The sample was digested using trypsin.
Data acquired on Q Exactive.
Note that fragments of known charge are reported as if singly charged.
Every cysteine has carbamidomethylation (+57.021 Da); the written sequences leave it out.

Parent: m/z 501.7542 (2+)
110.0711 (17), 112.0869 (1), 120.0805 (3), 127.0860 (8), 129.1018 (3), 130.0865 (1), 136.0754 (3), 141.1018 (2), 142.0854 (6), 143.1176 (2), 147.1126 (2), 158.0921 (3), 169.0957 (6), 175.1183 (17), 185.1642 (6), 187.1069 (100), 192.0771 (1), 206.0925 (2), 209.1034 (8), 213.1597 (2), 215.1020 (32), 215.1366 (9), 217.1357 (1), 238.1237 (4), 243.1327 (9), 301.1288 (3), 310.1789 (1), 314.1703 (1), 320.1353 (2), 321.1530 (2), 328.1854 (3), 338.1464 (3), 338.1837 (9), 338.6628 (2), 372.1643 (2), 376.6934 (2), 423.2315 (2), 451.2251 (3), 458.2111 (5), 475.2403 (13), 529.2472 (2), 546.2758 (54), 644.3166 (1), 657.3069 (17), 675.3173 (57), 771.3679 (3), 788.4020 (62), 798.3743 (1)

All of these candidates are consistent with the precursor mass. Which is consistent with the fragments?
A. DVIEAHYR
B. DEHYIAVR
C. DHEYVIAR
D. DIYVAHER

Final answer: A, DVIEAHYR. In terms of matched b and y ions, the counts are 8 for A, 1 for B, 1 for C and 1 for D.

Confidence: almost certain, 99%
Peak assignments: y1 = 175.12 | y2 = 338.18 | y3 = 475.24 | y4 = 546.28 | y5 = 675.32 | y6 = 788.40 | b2 = 215.10 | b3 = 328.19 | y1-NH3 = 158.09 | y2-NH3 = 321.15 | y3-NH3 = 458.21 | y4-NH3 = 529.25 | y5-H2O = 657.31 | y6-NH3 = 771.37 | b3-H2O = 310.18 | a2 = 187.11 | internal VI-CO = 185.16 | internal AH = 209.10 | internal VI = 213.16 | internal IE-CO = 215.14 | internal IE = 243.13 | internal HY = 301.13 | internal IEA = 314.17 | internal EAH-H2O = 320.14 | internal EAH = 338.15 | internal AHY = 372.16 | internal IEAH = 451.23 | immonium H = 110.07 | immonium R-NH3 = 112.09 | immonium Y = 136.08